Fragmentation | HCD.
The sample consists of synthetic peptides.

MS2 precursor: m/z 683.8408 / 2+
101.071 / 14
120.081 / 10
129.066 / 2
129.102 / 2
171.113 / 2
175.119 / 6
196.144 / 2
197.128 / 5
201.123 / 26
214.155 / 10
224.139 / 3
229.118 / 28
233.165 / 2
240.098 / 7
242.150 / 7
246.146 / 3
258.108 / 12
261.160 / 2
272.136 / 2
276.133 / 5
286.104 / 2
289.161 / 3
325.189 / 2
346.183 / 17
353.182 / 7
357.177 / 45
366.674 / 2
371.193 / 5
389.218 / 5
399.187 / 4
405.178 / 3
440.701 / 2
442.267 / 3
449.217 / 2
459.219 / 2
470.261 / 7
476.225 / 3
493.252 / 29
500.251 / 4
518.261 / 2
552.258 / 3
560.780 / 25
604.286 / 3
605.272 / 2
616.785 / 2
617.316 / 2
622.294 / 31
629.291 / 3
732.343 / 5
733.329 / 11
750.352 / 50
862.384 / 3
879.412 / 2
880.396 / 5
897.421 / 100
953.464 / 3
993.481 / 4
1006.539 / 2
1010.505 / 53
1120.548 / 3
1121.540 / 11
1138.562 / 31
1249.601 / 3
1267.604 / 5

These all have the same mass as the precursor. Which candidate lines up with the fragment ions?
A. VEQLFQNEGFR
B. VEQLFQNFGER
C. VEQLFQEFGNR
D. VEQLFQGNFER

C fits best. b and y ions with a match: 11 for A, 11 for B, 14 for C and 11 for D.

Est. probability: 99%
Assignments:
  897.421 y(7)
  1010.505 y(8)
  750.352 y(6)
  357.177 b(3)
  622.294 y(5)
  1138.562 y(9)
  493.252 y(4)
  229.118 b(2)
  201.123 a(2)
  560.780 y(9)-H2O++
  346.183 y(3)
  101.071 imm Q
  258.108 int(EQ)
  733.329 y(6)-NH3
  1121.540 y(9)-NH3
  120.081 imm F
  214.155 int(QL-CO)
  353.182 int(EQL-H2O)
  242.150 int(QL)
  240.098 int(EQ-H2O)
  470.261 b(4)
  175.119 y(1)
  389.218 int(QLF)
  371.193 int(EQL)
  276.133 int(FQ)
  880.396 y(7)-NH3
  1267.604 y(10)
  732.343 y(6)-H2O
  993.481 y(8)-NH3
  442.267 a(4)
  289.161 y(2)
  405.178 int(FQE)
  1249.601 y(10)-H2O
  476.225 y(4)-NH3
  604.286 y(5)-H2O
  1120.548 y(9)-H2O
  261.160 int(LF)
  440.701 y(7)-NH3++
  233.165 int(LF-CO)
  605.272 y(5)-NH3
  366.674 y(6)-H2O++
  518.261 int(EQLF)
  879.412 y(7)-H2O
  272.136 y(2)-NH3
  449.217 y(7)++